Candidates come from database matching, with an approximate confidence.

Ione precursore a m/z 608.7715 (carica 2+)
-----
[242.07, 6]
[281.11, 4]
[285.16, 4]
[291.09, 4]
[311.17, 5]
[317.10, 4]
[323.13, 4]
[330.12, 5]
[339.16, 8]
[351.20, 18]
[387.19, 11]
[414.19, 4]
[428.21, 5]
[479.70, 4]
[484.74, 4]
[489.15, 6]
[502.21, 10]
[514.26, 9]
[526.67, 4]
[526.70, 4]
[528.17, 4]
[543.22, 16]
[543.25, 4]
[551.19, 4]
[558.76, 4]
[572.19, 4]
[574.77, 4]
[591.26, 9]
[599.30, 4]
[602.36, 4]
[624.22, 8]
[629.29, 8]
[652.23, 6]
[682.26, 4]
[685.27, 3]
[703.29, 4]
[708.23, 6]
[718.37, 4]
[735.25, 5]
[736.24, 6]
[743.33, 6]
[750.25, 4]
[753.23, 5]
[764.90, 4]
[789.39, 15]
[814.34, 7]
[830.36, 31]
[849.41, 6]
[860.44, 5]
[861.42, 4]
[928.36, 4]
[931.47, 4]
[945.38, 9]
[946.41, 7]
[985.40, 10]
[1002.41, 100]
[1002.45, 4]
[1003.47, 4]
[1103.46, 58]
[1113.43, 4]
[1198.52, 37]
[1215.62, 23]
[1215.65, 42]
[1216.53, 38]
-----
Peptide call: LTGDSNDYFGK
Reliability: 0.99
Theoretical neutral mass: 1215.5408 Da; Backbone bonds with an ion: 8 of 10; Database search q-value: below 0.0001
Peak assignments:
-----
[242.07, 6] [?]
[281.11, 4] [?]
[285.16, 4] [?]
[291.09, 4] [?]
[311.17, 5] [?]
[317.10, 4] [?]
[323.13, 4] [?]
[330.12, 5] [?]
[339.16, 8] [?]
[351.20, 18] [y3]
[387.19, 11] [b4]
[414.19, 4] [?]
[428.21, 5] [?]
[479.70, 4] [?]
[484.74, 4] [?]
[489.15, 6] [?]
[502.21, 10] [?]
[514.26, 9] [y4]
[526.67, 4] [?]
[526.70, 4] [?]
[528.17, 4] [?]
[543.22, 16] [y10-18^2]
[543.25, 4] [?]
[551.19, 4] [?]
[558.76, 4] [?]
[572.19, 4] [?]
[574.77, 4] [?]
[591.26, 9] [?]
[599.30, 4] [?]
[602.36, 4] [?]
[624.22, 8] [?]
[629.29, 8] [y5]
[652.23, 6] [?]
[682.26, 4] [?]
[685.27, 3] [b7-18]
[703.29, 4] [b7]
[708.23, 6] [?]
[718.37, 4] [?]
[735.25, 5] [?]
[736.24, 6] [?]
[743.33, 6] [y6]
[750.25, 4] [?]
[753.23, 5] [?]
[764.90, 4] [?]
[789.39, 15] [?]
[814.34, 7] [?]
[830.36, 31] [y7]
[849.41, 6] [?]
[860.44, 5] [?]
[861.42, 4] [?]
[928.36, 4] [y8-17]
[931.47, 4] [?]
[945.38, 9] [y8]
[946.41, 7] [?]
[985.40, 10] [y9-17]
[1002.41, 100] [y9]
[1002.45, 4] [?]
[1003.47, 4] [?]
[1103.46, 58] [y10]
[1113.43, 4] [?]
[1198.52, 37] [?]
[1215.62, 23] [?]
[1215.65, 42] [?]
[1216.53, 38] [prec]
-----

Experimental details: Protease: trypsin.